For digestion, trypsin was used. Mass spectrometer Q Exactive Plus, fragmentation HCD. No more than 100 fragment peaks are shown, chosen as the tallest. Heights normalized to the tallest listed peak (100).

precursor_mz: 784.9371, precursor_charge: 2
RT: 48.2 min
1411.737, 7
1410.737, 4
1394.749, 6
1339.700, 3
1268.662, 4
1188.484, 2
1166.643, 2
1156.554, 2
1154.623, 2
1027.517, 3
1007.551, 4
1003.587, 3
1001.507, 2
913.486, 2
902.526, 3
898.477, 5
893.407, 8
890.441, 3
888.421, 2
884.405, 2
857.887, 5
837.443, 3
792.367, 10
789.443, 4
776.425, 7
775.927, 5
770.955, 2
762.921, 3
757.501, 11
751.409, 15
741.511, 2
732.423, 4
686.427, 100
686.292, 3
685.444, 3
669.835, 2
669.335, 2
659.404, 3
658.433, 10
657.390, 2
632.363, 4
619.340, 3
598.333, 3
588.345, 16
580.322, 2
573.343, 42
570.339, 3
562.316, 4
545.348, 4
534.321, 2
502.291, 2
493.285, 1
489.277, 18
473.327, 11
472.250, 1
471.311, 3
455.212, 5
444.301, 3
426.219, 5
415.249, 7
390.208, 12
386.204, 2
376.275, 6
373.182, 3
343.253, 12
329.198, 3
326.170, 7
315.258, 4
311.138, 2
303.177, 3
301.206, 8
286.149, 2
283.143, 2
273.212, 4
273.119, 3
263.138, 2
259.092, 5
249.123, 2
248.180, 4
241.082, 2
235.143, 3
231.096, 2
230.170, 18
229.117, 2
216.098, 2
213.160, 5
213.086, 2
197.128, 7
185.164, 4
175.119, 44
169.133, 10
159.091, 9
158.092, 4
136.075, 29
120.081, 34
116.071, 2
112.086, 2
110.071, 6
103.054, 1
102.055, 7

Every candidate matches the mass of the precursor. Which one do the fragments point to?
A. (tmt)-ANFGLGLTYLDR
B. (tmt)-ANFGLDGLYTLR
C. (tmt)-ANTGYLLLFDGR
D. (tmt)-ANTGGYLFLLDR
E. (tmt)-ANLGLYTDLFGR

A, i.e. (tmt)-ANFGLGLTYLDR. b and y ions with a match: 14 for A, 11 for B, 6 for C, 7 for D and 6 for E.

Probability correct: 0.99
Explained peaks:
112.09 → imm(R-NH3)
120.08 → imm(F)
136.08 → imm(Y)
158.09 → y1-NH3
175.12 → y1
230.17 → whole tag
273.12 → y2-NH3
273.21 → a1
301.21 → b1
386.20 → y3-NH3
415.25 → b2
534.32 → a3
562.32 → b3
619.34 → b4
732.42 → b5
775.93 → precursor-H2O++
776.43 → precursor-NH3++
789.44 → b6
837.44 → y7
902.53 → b7
1007.55 → y9
1154.62 → y10
1166.64 → b9
1268.66 → y11
1394.75 → b11